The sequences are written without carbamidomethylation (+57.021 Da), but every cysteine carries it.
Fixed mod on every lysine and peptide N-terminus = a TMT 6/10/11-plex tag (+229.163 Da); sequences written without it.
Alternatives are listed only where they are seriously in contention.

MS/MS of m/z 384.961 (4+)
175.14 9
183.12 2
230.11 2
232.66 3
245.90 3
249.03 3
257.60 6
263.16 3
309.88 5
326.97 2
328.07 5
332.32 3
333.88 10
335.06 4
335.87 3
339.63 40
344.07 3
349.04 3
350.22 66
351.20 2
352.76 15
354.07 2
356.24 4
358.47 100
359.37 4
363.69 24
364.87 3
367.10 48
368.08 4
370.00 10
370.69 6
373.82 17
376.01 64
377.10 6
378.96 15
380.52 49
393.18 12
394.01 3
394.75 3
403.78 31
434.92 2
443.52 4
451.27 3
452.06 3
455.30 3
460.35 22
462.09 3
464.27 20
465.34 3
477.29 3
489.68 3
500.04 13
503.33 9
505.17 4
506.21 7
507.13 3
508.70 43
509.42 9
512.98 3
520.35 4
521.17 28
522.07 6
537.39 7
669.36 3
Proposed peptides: {"YAGPLHHQTQR": "almost certain"}
Formula: C65[13C]4H106N21[15N]O18
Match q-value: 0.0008
Organism: Mus musculus
Peak annotations: y9+++ 358.47, prec-H2O++++ 380.52, y8++ 508.70, y8+++ 339.63, y6++ 403.78, b3 521.17, y7++ 460.35, b2 464.27, b1 393.18, b7++ or b3-H2O 503.33, y1 175.14, b3 isotope 522.07, b2 isotope 465.34, b1 isotope 394.01, y5 669.36

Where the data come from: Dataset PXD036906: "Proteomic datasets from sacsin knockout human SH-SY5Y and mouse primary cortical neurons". The sample is from Mus musculus. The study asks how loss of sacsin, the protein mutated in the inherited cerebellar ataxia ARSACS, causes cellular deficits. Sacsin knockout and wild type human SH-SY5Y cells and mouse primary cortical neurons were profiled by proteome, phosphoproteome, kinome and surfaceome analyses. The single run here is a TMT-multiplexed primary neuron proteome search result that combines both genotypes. Peptides were generated by digestion with trypsin. Fragmentation used: CID. Fragments were measured at unit resolution, so match them within 0.5 m/z.